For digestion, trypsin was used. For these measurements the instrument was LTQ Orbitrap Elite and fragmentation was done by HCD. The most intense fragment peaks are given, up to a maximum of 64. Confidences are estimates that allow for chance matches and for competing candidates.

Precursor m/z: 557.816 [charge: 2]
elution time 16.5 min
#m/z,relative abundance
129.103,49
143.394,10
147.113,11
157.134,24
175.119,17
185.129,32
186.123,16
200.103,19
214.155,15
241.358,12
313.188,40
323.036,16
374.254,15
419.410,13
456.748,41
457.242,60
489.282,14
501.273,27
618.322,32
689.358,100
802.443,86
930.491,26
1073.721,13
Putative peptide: LAQLAEDAKR
Confidence in the match: almost certain, 99%
Competing matches: none
Molecular formula: C47H83N15O16
Theoretical neutral mass: 1113.6142 Da
Bonds covered: 8 of 9
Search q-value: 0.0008
Fragment annotation: 689.358: y6 | 802.443: y7 | 457.242: y8-NH3 2+ | 456.748: y8-H2O 2+ | 313.188: b3 | 185.129: b2 | 618.322: y5 | 501.273: y9 2+ | 157.134: a2 | 200.103: internal AQ | 175.119: y1 | 374.254: y3 | 489.282: y4